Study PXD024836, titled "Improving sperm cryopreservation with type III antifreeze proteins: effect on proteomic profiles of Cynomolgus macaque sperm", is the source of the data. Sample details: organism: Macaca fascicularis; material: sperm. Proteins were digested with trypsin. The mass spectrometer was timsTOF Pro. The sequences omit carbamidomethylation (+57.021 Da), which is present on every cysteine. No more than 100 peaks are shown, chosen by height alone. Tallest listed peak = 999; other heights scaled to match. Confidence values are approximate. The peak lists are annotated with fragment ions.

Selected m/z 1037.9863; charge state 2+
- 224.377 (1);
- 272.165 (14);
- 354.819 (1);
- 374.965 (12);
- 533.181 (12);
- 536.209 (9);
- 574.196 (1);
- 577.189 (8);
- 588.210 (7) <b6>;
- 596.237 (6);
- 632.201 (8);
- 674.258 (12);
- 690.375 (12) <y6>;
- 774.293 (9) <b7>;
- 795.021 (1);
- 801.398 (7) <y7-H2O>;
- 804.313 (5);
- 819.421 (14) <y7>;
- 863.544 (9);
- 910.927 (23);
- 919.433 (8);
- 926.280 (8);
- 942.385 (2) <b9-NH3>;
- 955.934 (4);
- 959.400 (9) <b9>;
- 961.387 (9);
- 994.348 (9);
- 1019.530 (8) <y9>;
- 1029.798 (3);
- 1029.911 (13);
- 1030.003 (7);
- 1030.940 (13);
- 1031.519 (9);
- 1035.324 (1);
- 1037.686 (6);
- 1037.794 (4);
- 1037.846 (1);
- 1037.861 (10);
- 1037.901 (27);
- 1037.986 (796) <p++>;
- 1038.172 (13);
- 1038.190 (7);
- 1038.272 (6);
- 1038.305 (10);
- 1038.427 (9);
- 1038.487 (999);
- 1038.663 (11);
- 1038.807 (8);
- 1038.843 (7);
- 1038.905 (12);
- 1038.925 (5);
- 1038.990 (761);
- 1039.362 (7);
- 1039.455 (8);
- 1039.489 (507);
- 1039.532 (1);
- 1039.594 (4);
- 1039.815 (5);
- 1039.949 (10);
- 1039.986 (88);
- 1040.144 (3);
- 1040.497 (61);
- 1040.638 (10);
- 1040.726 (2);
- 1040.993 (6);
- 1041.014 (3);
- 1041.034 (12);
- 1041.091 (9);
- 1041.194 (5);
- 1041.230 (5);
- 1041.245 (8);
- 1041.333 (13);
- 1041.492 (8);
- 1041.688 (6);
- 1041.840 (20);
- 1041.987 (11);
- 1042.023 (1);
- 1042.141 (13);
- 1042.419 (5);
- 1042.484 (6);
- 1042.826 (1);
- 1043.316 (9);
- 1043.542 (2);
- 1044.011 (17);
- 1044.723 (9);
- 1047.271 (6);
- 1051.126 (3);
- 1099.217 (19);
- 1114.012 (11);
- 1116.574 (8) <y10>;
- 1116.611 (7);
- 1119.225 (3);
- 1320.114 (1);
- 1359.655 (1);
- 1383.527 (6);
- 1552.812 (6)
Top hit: GPTDCGWGKPISESLESVR
Certainty: 0.90
Mass error: -10.1 ppm
Explained intensity: 22%
Observed mass: 2073.958 Da
Order not fixed by the main ion series: G1-G6, G8-K9, I11-S12, S14-R19